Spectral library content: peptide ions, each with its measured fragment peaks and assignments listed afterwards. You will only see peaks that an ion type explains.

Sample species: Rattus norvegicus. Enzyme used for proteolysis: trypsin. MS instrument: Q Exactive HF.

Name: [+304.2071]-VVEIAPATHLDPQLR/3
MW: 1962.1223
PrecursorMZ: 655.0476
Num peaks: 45
110.071 29 H immonium
141.102 5 internal AP-CO
169.097 8 internal AP
175.119 10 y1
211.119 2 internal TH-CO
223.155 2 internal HL-CO
226.119 4 internal PQ
239.114 5 internal TH
251.150 2 internal HL
252.134 2 internal PAT-H2O
270.145 4 internal PAT
288.203 2 y2
305.214 3 tag ion
366.177 4 internal HLD
376.288 3 a1
404.283 17 b1
407.205 2 internal PATH
467.224 3 internal THLD
496.287 4 y4-NH3
503.351 13 b2
513.314 100 y4
604.399 3 a3
628.340 12 y5
632.393 66 b3
635.314 8 internal PATHLD
717.482 4 a4
741.425 20 y6
745.477 36 b4
788.518 2 a5
816.514 43 b5
878.483 31 y7
961.513 2 y8-H2O
979.531 15 y8
984.604 5 b7
1050.566 8 y9
1067.640 3 b8-H2O
1085.652 6 b8
1129.608 5 y10-H2O
1130.597 2 y10-NH3
1147.621 44 y10
1218.656 12 y11
1222.710 3 b9
1331.741 2 y12
1450.822 7 b11
1460.779 2 y13
Estimated probability: 99%

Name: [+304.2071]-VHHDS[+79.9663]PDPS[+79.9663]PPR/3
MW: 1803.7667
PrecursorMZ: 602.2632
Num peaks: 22
110.071 51 H immonium
175.119 18 y1
253.093 9 internal HD
305.214 4 tag ion
351.214 3 y3-H2O
352.198 3 y3-NH3
369.224 31 y3
376.287 5 a1
404.282 21 b1
513.346 10 a2
535.298 100 y5-H3PO4
541.341 43 b2
633.274 4 y5
650.405 7 a3
678.399 9 b3
747.378 13 y7-H3PO4
793.426 24 b4
862.447 36 b5-H3PO4
959.500 3 b6-H3PO4
1074.527 31 b7-H3PO4
1172.504 14 b7
1338.578 3 b9-H3PO4
Estimated probability: 99%

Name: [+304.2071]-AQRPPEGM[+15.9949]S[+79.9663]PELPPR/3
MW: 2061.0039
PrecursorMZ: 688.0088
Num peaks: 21
112.087 8 R-NH3 immonium
175.119 24 y1
255.145 11 y2-NH3
305.214 15 tag ion
352.198 34 y3-NH3
369.224 73 y3
370.722 9 b4-NH3^2
376.251 11 b1
482.308 47 y4
643.384 18 b3-NH3
660.410 22 b3
708.403 100 y6
777.425 8 y7-H3PO4
955.563 21 a6
983.558 12 b6
1040.579 9 b7
1256.635 45 b9-H3PO4
1482.731 12 b11-H3PO4
1595.816 9 b12-H3PO4
1629.799 8 b12-CH4SO
2062.006 25 parent
Estimated probability: 99%